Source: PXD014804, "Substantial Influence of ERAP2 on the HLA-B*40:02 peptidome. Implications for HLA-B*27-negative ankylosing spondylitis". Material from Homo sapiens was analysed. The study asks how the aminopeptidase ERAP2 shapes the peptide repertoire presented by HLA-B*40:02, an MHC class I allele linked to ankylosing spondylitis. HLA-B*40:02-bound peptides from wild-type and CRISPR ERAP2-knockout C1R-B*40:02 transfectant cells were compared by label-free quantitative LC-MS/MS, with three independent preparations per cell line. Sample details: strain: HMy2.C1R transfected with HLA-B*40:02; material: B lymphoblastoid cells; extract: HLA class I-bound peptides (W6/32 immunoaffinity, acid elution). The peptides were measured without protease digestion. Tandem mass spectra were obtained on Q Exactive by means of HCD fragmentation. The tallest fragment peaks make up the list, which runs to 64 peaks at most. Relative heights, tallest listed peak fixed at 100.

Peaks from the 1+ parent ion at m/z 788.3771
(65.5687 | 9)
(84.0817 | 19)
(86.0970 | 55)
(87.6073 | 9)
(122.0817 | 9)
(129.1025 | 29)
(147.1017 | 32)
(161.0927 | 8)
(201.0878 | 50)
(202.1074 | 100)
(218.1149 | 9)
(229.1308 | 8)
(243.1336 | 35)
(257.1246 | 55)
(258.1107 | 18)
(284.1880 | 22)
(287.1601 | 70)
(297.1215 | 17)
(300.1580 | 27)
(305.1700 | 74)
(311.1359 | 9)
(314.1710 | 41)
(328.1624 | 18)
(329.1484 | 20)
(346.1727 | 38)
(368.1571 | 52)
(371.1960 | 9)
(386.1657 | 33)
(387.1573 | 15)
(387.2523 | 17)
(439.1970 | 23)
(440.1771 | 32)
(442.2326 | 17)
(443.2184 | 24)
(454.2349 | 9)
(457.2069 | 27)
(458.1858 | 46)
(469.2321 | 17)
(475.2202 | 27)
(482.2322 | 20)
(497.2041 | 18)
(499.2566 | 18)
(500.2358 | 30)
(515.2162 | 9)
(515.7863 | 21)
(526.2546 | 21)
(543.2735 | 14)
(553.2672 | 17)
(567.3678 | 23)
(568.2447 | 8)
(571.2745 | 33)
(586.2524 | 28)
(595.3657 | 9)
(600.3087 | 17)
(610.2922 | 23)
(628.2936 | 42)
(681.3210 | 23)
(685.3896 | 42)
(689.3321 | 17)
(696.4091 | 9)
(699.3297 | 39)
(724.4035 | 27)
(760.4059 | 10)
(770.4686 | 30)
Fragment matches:
L/I immonium	86.10
y(2)	161.09
b(2)	201.09
y(3)	218.11
internal GAGA	257.12
internal EGA	258.11
internal IEG	300.16
b(3)	314.17
y(5)	346.17
internal IEGA	371.20
b(4)	443.22
y(6)-H2O	457.21
y(6)	475.22
b(5)-H2O	482.23
b(5)	500.24
b(6)-H2O	553.27
b(6)	571.27
b(7)-H2O	610.29
b(7)	628.29
b(8)-H2O	681.32
b(8)	699.33
Match: AEIEGAGAA
Match probability: 0.99
Modified residues: none
Elemental formula: C32H53N9O14
Explained intensity: 37%
Bond coverage: 7 of 8
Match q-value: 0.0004
Protein match: Eukaryotic translation initiation factor 5B (EIF5B, O60841)
Residues: 24-32
Protein's organism: Homo sapiens
Measured neutral mass: 787.370 Da
Order taken from the database: A1-E2